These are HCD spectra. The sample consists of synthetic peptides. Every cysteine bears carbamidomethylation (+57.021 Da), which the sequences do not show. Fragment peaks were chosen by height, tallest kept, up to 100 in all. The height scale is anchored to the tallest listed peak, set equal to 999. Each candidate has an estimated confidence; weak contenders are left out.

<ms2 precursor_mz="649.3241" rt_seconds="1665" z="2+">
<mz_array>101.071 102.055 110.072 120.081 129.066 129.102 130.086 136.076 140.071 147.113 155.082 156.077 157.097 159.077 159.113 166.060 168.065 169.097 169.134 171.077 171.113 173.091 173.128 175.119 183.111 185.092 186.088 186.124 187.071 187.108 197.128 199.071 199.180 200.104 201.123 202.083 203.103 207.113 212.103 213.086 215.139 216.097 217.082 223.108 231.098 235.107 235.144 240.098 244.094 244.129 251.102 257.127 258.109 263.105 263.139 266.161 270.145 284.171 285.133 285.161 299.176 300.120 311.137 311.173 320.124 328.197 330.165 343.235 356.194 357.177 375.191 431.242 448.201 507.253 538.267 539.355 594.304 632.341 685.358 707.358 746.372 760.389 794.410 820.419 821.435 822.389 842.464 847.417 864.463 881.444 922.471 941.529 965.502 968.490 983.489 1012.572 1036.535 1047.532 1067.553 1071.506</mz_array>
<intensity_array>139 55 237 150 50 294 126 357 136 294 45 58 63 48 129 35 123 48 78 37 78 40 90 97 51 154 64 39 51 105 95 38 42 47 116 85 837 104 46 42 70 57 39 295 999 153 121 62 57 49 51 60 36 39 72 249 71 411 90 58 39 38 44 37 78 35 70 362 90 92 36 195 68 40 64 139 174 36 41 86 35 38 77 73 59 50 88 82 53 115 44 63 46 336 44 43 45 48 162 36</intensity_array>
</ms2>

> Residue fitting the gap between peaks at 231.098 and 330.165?
The separation is 99.067, consistent with valine (V) at residue mass 99.068.

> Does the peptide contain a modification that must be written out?
No, nothing to report.

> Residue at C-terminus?
That is lysine (K).

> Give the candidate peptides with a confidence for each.
TEVSSSIYFHK [99%]

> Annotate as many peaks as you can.
Imm-E = 102.055, Imm-H = 110.072, Imm-F = 120.081, y1-H2O = 129.102, y1-NH3 = 130.086, Imm-Y = 136.076, y1 = 147.113, int. VS-CO = 159.113, int. VS-H2O = 169.097, int. SI-CO = 173.128, int. SI-H2O = 183.111, int. VS = 187.108, int. SI = 201.123, a2 = 203.103, b2-H2O = 213.086, b2 = 231.098, y2-H2O = 266.161, y2 = 284.171, int. FH = 285.133, int. YF = 311.137, b3 = 330.165, y3 = 431.242, int. YFH = 448.201, y4 = 594.304, y6 = 794.410, y7 = 881.444, y8 = 968.490, y9 = 1067.553

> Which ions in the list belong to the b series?
b2 and b3.

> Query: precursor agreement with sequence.
The computed m/z is 649.3248; the error is therefore -1.1 ppm.

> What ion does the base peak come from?
m/z 231.098 represents b2, namely the first 2 residues (TE), charge 1+.

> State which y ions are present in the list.
y1, y2, y3, y4, y6, y7, y8 and y9.